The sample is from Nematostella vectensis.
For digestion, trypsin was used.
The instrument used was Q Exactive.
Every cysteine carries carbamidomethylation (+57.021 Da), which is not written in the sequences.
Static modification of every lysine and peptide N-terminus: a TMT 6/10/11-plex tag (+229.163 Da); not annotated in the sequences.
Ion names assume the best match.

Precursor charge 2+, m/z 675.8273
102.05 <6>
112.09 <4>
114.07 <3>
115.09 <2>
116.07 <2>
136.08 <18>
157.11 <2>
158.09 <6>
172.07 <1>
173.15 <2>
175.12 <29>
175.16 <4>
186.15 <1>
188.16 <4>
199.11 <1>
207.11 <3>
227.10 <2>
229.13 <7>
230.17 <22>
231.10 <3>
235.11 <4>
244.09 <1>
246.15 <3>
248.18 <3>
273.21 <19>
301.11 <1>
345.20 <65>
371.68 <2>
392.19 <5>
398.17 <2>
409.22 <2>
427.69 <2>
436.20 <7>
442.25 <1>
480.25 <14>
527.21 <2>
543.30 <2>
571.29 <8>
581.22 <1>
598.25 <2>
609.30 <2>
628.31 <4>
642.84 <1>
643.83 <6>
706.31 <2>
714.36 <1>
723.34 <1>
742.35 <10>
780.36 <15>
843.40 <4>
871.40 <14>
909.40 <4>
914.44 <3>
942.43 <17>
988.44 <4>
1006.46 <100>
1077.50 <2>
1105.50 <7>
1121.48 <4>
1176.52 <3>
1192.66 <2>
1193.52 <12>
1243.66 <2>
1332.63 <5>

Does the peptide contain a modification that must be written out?
No, none to report.

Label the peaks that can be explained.
175.12 -> y1, 246.15 -> y2, 409.22 -> y3, 480.25 -> y4, 609.30 -> y5, 723.34 -> y6, 780.36 -> y7, 909.40 -> y8, 1006.46 -> y9, 345.20 -> b1, 442.25 -> b2, 571.29 -> b3, 628.31 -> b4, 742.35 -> b5, 871.40 -> b6, 942.43 -> b7, 1105.50 -> b8, 1176.52 -> b9, 157.11 -> y1-18, 158.09 -> y1-17, 229.13 -> y2-17, 392.19 -> y3-17, 706.31 -> y6-17, 988.44 -> y9-18, 543.30 -> a3, 714.36 -> a5, 843.40 -> a6, 914.44 -> a7, 1077.50 -> a8, 172.07 -> internal-GN, 199.11 -> internal-PE-28, 207.11 -> internal-AY-28, 227.10 -> internal-PE, 235.11 -> internal-AY, 244.09 -> internal-NE, 301.11 -> internal-EGN, 398.17 -> internal-PEGN, 527.21 -> internal-PEGNE, 598.25 -> internal-PEGNEA, 102.05 -> imm E, 112.09 -> imm R-17, 136.08 -> imm Y, 230.17 -> intact tag

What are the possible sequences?
DPEGNEAYAR, firm

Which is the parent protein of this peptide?
F5/8 type C domain-containing protein (NEMVEDRAFT_v1g243632, A7S8T3), residues 306 to 315.

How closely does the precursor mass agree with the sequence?
The error is -1.0 ppm, given a calculated m/z of 675.8280.

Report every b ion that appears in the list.
b1, b2, b3, b4, b5, b6, b7, b8 and b9.